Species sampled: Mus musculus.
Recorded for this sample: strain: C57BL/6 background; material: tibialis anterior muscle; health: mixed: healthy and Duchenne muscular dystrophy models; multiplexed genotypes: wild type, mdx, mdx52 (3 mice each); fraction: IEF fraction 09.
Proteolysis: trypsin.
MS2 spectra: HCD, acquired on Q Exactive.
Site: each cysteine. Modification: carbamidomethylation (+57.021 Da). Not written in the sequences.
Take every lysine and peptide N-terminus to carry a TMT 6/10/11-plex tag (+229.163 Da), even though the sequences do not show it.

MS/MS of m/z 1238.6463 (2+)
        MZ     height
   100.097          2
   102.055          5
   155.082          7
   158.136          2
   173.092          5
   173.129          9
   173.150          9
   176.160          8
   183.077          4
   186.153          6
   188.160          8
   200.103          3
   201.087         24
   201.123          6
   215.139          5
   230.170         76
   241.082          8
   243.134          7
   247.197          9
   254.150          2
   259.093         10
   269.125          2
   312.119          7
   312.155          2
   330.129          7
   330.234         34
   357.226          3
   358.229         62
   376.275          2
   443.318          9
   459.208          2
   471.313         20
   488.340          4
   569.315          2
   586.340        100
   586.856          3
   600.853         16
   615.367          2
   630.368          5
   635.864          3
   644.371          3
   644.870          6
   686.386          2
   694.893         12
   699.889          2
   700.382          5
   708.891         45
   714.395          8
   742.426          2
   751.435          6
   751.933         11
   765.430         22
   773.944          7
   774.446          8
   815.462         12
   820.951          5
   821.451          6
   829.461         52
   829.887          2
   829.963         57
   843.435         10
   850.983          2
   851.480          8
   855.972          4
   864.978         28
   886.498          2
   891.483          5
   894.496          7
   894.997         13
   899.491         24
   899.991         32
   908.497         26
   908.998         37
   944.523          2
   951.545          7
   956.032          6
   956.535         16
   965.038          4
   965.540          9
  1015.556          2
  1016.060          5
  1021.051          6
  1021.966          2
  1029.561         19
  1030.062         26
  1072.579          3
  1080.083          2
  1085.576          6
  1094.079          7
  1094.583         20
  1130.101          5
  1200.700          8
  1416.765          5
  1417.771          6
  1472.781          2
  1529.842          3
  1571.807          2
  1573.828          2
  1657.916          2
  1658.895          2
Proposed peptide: QIDQEKSELQASLEEAEA
Conf.: 99%
Mods: only the fixed ones
Molecular formula: C99[13C]8H176N24[15N]2O40
Calculated mass: 2475.2746 Da
Error: +1.4 ppm
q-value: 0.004
Organism: Mus musculus
Neutral mass: 2475.278 Da
Residues the ladder does not order: S7-E8, A16-A18
Peak identities:
102.06	imm(E)
173.13	int SL-CO
200.10	int QA
201.09	y2-H2O
201.12	int SL
215.14	int EL-CO
230.17	whole tag
241.08	int EE-H2O
243.13	int EL
259.09	int EE
312.12	int EEA-H2O
330.13	int EEA
330.23	a1
358.23	b1
443.32	a2
459.21	int SLEE
471.31	b2
569.32	b3-NH3
586.34	b3
615.37	int QEK
714.40	b4
765.43	b9^2+
820.95	b10-NH3^2+
821.45	b10-NH3^2+ M+1
829.46	b10^2+
829.96	b10^2+ M+1
843.44	b5
855.97	b11-H2O^2+
864.98	b11^2+
899.49	b12-H2O^2+
899.99	b12-NH3^2+
908.50	b12^2+
909.00	b12^2+ M+1
956.03	b13-H2O^2+
965.04	b13^2+
965.54	b13^2+ M+1
1021.05	b14-NH3^2+
1029.56	b14^2+
1030.06	b14^2+ M+1
1085.58	b15-NH3^2+
1094.08	b15^2+
1200.70	b6
1416.77	b8
1417.77	b8 M+1
1657.92	b10